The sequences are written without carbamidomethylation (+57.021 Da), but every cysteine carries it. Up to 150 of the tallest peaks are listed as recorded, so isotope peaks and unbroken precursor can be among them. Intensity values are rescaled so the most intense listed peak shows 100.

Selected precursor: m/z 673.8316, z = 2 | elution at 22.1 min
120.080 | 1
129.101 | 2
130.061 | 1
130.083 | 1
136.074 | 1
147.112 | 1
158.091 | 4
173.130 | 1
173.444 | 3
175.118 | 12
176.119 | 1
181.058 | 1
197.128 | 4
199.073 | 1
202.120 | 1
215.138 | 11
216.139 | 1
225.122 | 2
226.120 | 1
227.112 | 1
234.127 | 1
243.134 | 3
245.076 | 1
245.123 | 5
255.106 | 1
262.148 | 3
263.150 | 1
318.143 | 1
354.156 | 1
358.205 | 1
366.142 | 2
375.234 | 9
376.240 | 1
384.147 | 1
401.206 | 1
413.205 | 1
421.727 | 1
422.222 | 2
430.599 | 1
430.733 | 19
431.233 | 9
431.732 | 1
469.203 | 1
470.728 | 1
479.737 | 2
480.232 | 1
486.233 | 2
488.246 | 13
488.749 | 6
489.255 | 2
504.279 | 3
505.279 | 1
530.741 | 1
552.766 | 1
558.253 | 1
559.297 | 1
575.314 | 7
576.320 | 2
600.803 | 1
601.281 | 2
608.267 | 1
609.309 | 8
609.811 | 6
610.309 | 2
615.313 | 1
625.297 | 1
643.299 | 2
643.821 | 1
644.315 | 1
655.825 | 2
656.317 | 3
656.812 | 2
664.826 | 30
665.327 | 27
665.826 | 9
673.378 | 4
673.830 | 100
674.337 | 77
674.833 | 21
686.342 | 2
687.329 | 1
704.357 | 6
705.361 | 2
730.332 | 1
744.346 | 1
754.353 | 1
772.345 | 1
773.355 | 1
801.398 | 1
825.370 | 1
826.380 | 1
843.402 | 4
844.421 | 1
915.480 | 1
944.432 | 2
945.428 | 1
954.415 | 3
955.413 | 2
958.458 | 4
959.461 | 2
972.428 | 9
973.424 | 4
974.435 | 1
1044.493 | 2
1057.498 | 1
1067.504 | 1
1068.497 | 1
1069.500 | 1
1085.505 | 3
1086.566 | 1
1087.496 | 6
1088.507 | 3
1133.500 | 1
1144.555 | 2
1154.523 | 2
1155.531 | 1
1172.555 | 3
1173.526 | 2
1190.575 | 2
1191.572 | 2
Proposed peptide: ELEDREAELSR [99%]
Chemical formula: C54H91N17O23
Calculated mass: 1345.6474 Da
Precursor error: +0.9 ppm
Bonds covered: 10 of 10
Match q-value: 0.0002
Protein: MICOS complex subunit Mic25 (Chchd6, Q91VN4)
Organism: Mus musculus
Precursor neutral mass: 1345.649 Da
Residues the ladder does not order: none
Fragment ions: y1 175.118; y2 262.148; y3 375.234; y4 504.279; y5 575.314; y6 704.357; y7²⁺ 430.733; y8²⁺ 488.246; y9²⁺ 552.766; y10²⁺ 609.309; b2 243.134; b5 643.299; b6 772.345; b8 972.428; b9 1085.505; b10 1172.555; y1-NH3 158.091; y2-NH3 245.123; y3-NH3 358.205; y6-H2O 686.342; y6-NH3 687.329; y7-H2O²⁺ 421.727; y7-NH3²⁺ 422.222; y8-NH3 958.458; y8-NH3²⁺ 479.737; y9-NH3 1087.496; y10-NH3²⁺ 600.803; b2-H2O 225.122; b5-H2O 625.297; b7-H2O 825.370; b8-H2O 954.415; b9-H2O 1067.504; b10-H2O 1154.523; a2 215.138; a5 615.313; a6 744.346; a8 944.432; precursor-H2O²⁺ 664.826; precursor²⁺ 673.830; int. ED 245.076; int. AELS 401.206; int. REAE 486.233; y1 isotope 176.119; a2 isotope 216.139; y2 isotope 263.150; y3 isotope 376.240; y7²⁺ isotope 431.233; y7²⁺ 2nd isotope 431.732; y8²⁺ isotope 488.749; y8²⁺ 2nd isotope 489.255; y4 isotope 505.279; y5 isotope 576.320; y10²⁺ isotope 609.811; y10²⁺ 2nd isotope 610.309; precursor-H2O²⁺ isotope 665.327; precursor-H2O²⁺ 2nd isotope 665.826; precursor²⁺ isotope 674.337; precursor²⁺ 2nd isotope 674.833; y6 isotope 705.361; b6 isotope 773.355; b7-H2O isotope 826.380; a8 isotope 945.428; b8-H2O isotope 955.413; y8-NH3 isotope 959.461; b8 isotope 973.424; b8 2nd isotope 974.435; y9-NH3 isotope 1088.507; b10-H2O isotope 1155.531

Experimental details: Sample source (organism): Mus musculus. Tissue lysed in RIPA buffer, acetone precipitated, reduced and alkylated, separated by SDS-PAGE, each lane cut into 15 slices and digested in-gel with trypsin; nanoLC-MS/MS on Orbitrap Fusion, 30 min C18 gradient, HCD, data-dependent label-free acquisition. Recorded for this sample: material: cerebral cortex; treatment: naive (no nerve injury); fraction: 5. Proteins were subjected to digestion with trypsin. Recorded with HCD fragmentation (instrument: Orbitrap Fusion).